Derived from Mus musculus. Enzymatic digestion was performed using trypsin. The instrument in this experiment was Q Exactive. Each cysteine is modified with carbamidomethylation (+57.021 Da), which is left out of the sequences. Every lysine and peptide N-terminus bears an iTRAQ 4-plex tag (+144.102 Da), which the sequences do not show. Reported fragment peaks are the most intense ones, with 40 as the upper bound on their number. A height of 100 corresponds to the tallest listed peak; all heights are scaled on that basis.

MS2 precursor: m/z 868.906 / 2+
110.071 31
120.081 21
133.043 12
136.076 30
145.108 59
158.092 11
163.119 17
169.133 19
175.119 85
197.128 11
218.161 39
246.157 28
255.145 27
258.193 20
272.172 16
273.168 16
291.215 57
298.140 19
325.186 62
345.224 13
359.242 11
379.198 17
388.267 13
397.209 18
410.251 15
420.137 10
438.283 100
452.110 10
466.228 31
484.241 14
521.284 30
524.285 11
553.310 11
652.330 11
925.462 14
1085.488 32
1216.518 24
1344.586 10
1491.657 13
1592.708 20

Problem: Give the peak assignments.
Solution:
  175.119 y1
  524.285 y4
  925.462 y7
  1216.518 y9
  1344.586 y10
  1491.657 y11
  246.157 b1
  521.284 b3
  652.330 b4
  158.092 y1-NH3
  218.161 a1
  420.137 int QMC
  452.110 int MCC
  120.081 imm(F)
  133.043 imm(C(cam))
  136.076 imm(Y)
  145.108 cleaved tag

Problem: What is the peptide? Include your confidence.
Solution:
1) TFQMCCLQSYVR [firm]

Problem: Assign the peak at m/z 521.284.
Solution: The identity of the m/z 521.284 peak is b3: the first 3 residues (TFQ), charge 1+.

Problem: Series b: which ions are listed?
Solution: b1, b3 and b4.